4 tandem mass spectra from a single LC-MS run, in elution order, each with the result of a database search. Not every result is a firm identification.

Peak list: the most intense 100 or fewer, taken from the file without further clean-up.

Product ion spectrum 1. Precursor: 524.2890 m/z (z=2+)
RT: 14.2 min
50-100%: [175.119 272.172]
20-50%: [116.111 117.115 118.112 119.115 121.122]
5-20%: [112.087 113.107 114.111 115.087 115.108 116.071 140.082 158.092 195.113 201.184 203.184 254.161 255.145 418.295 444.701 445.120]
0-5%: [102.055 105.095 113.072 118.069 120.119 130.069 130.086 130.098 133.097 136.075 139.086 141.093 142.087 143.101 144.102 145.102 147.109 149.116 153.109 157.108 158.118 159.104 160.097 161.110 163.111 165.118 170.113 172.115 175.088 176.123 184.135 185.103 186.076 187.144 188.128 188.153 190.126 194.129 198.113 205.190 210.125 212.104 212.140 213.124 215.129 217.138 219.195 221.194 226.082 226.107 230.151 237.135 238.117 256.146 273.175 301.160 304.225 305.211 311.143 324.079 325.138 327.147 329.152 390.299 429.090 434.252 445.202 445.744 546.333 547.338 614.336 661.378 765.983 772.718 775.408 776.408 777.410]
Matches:
1. (itraq8)-ESPTGPR | 0.30
Matched peaks: 175.119 y1, 272.172 y2, 117.115 reporter, 118.112 reporter, 119.115 reporter, 121.122 reporter, 116.111 reporter, 113.107 reporter, 114.111 reporter, 255.145 y2-NH3, 115.108 reporter, 158.092 y1-NH3, 112.087 immonium R-NH3, 254.161 y2-H2O, 157.108 y1-H2O, 776.408 b5, 273.175 y2 isotope, 305.211 whole tag, 176.123 y1 isotope, 102.055 immonium E, 777.410 b5 isotope, 434.252 b1, 120.119 reporter, 256.146 y2-NH3 isotope, 614.336 y6

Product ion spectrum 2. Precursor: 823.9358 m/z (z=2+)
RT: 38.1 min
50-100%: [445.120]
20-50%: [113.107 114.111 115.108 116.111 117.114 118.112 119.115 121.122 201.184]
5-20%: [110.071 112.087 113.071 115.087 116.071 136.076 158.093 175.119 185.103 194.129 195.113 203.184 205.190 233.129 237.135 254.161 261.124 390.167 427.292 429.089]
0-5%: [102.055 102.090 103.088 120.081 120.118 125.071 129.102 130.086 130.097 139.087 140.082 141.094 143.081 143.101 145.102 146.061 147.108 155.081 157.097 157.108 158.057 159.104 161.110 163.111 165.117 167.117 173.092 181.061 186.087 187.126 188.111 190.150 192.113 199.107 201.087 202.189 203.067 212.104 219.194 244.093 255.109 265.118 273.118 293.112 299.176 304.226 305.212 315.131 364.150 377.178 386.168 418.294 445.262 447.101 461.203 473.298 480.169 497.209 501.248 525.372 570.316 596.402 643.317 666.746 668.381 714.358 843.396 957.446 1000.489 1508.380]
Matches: unassigned

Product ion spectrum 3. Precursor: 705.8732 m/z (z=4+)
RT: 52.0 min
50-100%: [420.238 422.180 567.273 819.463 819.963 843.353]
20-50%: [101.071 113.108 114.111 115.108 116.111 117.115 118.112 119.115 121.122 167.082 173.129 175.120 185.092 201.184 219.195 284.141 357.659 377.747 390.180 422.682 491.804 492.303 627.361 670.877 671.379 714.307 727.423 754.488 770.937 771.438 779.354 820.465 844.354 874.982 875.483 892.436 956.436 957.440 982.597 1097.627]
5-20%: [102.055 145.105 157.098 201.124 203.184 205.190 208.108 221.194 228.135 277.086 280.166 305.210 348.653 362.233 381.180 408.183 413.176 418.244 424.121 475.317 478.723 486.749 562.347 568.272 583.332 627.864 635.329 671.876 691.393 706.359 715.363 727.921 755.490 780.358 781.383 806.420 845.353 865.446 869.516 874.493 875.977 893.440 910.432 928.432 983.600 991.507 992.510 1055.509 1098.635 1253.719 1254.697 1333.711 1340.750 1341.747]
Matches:
1. (itraq8)-DM(ox)M(ox)ELVQPSISGVDLDK(itraq8)FR | 0.99
Matched peaks: 843.353 b4, 819.963 y12^2+ isotope, 567.273 b2, 819.463 y12^2+, 420.238 b1, 670.877 y9^2+, 956.436 b5, 185.092 PS internal, 844.354 b4 isotope, 874.982 y13-NH3^2+, 779.354 b4-CH4SO, 671.379 y9^2+ isotope, 892.436 b5-CH4SO, 754.488 y3, 121.122 reporter, 117.115 reporter, 377.747 y3^2+, 875.483 y13-NH3^2+ isotope, 116.111 reporter, 173.129 SI-CO internal, 114.111 reporter, 491.804 y5^2+, 771.438 y11^2+ isotope, 957.440 b5 isotope, 113.108 reporter, 119.115 reporter, 167.082 PS-H2O internal, 770.937 y11^2+, 820.465 y12^2+ 2nd isotope, 1097.627 y6, 115.108 reporter, 727.423 y10^2+, 982.597 y5, 118.112 reporter, 627.361 y8^2+, 175.120 y1, 492.303 y5^2+ isotope, 714.307 b3, 101.071 immonium Q, 627.864 y8^2+ isotope, 157.098 GV internal, 102.055 immonium E, 1340.750 y9, 1253.719 y8, 1098.635 y6 isotope, 1341.747 y9 isotope, 727.921 y10^2+ isotope, 991.507 b6-CH4SO, 671.876 y9^2+ 2nd isotope, 845.353 b4 2nd isotope, 277.086 M(ox)E internal, 1055.509 b6, 755.490 y3 isotope, 780.358 b4-CH4SO isotope, 893.440 b5-CH4SO isotope, 228.135 VQ internal, 568.272 b2 isotope, 928.432 a5, 983.600 y5 isotope, 305.210 whole tag, 992.510 b6-CH4SO isotope, 201.124 SI internal, 875.977 y13-NH3^2+ 2nd isotope, 424.121 M(ox)M(ox)E internal, 874.493 y13-H2O^2+, 869.516 y4

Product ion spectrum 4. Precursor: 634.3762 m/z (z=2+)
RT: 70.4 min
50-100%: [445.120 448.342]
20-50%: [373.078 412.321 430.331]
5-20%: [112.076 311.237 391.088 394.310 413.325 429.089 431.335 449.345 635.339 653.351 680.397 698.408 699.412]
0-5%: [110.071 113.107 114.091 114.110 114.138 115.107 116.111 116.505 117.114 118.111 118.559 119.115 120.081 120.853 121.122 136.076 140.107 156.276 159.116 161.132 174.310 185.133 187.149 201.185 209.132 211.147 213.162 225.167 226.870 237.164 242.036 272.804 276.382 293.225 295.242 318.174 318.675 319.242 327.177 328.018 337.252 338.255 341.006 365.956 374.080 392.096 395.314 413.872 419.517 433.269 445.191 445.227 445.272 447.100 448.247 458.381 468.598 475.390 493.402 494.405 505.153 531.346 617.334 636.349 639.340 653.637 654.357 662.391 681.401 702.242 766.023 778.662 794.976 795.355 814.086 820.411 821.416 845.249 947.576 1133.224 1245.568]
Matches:
1. (itraq8)-AAPASDK(itraq8) | 0.60
Matched peaks: 653.351 y3, 121.122 reporter, 114.110 reporter, 654.357 y3 isotope, 119.115 reporter, 113.107 reporter, 116.111 reporter, 117.114 reporter, 115.107 reporter, 118.111 reporter

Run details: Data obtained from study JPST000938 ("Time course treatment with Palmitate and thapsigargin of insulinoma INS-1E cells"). This sample is of Rattus rattus origin. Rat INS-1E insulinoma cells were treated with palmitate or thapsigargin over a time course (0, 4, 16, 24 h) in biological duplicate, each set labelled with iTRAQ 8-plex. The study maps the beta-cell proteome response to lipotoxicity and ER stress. Recorded for this sample: material: INS-1E insulinoma cells; strain: INS-1E. The digesting enzyme was trypsin. The measurements used LTQ Orbitrap Velos as the mass spectrometer and HCD for fragmentation.